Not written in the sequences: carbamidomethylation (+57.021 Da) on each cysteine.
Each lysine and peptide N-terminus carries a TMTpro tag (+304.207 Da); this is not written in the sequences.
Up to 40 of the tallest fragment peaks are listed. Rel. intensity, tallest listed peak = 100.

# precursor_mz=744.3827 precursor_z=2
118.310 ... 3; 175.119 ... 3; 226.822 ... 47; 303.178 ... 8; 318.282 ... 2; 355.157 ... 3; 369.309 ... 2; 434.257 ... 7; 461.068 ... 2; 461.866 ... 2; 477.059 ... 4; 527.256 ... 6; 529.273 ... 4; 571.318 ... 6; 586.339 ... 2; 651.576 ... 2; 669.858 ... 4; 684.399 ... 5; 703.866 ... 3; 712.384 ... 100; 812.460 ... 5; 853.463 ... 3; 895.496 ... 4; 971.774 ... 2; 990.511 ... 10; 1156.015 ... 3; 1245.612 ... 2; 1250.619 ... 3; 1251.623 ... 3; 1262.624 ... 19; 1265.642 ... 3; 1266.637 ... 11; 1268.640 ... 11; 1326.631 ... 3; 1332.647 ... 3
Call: EHLQM(ox)PEQR, 0.90
Modified residues: oxidation on M5
Formula: C56[13C]7H103N17[15N]2O20S
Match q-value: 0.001
Assignments: 175.119 = y1+, 303.178 = y2+, 434.257 = b1+, 529.273 = y4+, 571.318 = b2+, 684.399 = b3+, 712.384 = precursor-CH4SO++, 812.460 = b4+, 895.496 = b5-CH4SO+, 990.511 = y8-CH4SO+

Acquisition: Enzyme used for proteolysis: trypsin. The mass spectrometer used for acquisition was Orbitrap Fusion Lumos.